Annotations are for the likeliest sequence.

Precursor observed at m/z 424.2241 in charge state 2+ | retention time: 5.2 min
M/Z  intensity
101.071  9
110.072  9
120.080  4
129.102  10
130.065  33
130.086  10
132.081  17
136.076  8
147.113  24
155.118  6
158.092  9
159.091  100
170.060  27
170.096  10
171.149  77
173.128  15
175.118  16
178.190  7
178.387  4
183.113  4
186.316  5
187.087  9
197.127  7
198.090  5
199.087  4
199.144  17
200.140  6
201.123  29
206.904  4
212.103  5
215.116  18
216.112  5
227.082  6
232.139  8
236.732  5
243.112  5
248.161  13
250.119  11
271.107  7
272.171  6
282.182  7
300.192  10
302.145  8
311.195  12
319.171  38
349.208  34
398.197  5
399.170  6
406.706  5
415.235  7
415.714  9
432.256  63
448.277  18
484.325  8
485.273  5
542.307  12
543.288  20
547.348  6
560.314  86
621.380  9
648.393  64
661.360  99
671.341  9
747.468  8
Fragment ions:
ion	m/z
y1 +R	175.118
y2 +G	232.139
y3 +S	319.171
y4 +L	432.256
y5 +Q	560.314
y6 +T	661.360
y1-NH3	158.092
y2-NH3	215.116
y3-NH3	302.145
y5-H2O	542.307
y5-NH3	543.288
precursor-NH3²⁺	415.714
int. LS-CO	173.128
int. LS-H2O	183.113
int. LS	201.123
imm(Q)	101.071
imm(W)	159.091
First choice: WTQLSGR
P(correct): 0.99
Close rivals: nothing close
Modified residues: none
Elemental formula: C37H58N12O11
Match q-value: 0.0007

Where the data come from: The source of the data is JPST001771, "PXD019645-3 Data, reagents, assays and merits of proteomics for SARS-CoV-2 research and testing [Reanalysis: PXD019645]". Experimental condition: material: cells. enzyme=trypsin. The spectra were recorded on Orbitrap Fusion Lumos.